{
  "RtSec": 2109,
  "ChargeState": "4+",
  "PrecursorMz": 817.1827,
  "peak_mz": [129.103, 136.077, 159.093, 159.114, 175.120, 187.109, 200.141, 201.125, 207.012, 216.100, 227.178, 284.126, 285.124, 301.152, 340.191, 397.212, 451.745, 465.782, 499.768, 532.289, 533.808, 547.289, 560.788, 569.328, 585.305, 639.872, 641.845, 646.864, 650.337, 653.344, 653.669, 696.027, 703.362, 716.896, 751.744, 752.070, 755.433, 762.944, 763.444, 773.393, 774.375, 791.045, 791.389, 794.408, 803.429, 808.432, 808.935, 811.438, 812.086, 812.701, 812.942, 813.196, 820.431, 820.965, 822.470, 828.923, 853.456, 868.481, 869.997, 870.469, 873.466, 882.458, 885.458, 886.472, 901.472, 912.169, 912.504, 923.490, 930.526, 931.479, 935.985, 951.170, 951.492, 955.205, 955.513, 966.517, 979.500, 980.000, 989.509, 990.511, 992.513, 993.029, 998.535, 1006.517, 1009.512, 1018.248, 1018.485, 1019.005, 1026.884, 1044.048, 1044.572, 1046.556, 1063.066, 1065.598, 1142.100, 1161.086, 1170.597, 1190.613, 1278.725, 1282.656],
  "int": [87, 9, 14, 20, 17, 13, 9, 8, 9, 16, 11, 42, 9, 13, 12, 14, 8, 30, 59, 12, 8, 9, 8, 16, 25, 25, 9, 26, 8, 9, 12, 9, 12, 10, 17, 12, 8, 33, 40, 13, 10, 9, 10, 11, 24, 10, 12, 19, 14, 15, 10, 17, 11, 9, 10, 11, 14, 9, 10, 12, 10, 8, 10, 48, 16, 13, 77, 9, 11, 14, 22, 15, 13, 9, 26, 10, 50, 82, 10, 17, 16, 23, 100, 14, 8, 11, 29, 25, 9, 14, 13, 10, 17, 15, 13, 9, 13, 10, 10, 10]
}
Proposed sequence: M[Oxidation]ISKAPEIPADIITLDLEDSVPPAEKETAR - 90%
Modifications: oxidation on M1; Elemental formula: C142H237N35O50S; Theoretical neutral mass: 3264.6799 Da; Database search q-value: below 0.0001; Source protein: Citrate lyase beta subunit-like (DEACI_2824, A0A8S0XZ75); Organism: Acididesulfobacillus acetoxydans; Measured neutral mass: 3264.702 Da; Residues whose order the peaks leave open: M1-A5, P6-E7, A10-D11, D16-E18, D19-V21, P23-A29
Peak assignments:
  175.120 y(1)
  284.126 internal PAD
  340.191 internal PEI
  397.212 internal IPAD
  499.768 y(9)++
  547.289 b(5)
  585.305 b(11)++
  641.845 b(12)++
  650.337 y(12)++
  773.393 b(7)
  812.942 precursor-NH3++++
  813.196 precursor-NH3++++ iso1
  828.923 y(15)++
  868.481 b(8)-H2O
  885.458 y(16)++
  886.472 b(8)
  901.472 y(8)
  935.985 y(17)++
  966.517 b(9)-NH3
  992.513 y(18)++
  998.535 y(9)
  1142.100 y(21)++
  1190.613 y(22)++
  1282.656 b(12)

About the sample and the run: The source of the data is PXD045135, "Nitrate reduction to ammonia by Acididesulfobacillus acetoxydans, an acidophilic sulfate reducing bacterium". Sample: Acididesulfobacillus acetoxydans. The sample: strain: DSM 29876; material: cells; medium: anoxic basal medium with glycerol and yeast extract; time: mid-exponential phase; treatment: sulfate as electron acceptor (20 mM sulfate). Proteins were subjected to digestion with trypsin. For these measurements the instrument was Orbitrap Exploris 480 and fragmentation was done by HCD.